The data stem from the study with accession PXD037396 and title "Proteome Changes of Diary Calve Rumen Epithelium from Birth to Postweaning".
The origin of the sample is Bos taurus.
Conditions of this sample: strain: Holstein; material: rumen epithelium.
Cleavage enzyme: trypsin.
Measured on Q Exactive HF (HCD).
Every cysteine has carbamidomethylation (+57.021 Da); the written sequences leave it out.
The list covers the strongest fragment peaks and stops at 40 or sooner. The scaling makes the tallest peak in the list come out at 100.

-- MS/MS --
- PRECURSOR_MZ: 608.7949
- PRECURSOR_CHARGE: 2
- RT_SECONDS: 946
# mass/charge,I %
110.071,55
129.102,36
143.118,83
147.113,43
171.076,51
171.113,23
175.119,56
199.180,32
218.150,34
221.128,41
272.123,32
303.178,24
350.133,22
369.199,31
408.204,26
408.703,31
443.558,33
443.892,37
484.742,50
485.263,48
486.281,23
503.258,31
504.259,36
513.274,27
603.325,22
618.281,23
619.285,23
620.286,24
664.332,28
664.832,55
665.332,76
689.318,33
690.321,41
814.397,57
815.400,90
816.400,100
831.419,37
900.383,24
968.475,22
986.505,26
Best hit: TFHDLDGNVAK, strong
Theoretical neutral mass: 1215.5884 Da
Share of listed intensity explained: 25%
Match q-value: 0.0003
Taxon: Bos taurus
Order taken from the database: T1-F2, D4-N8
Fragment assignments:
110.071  immonium H
129.102  y1-H2O+
147.113  y1+
218.150  y2+
221.128  a2+
484.742  y9++
814.397  y8-NH3+
831.419  y8+
900.383  b8+
968.475  y9+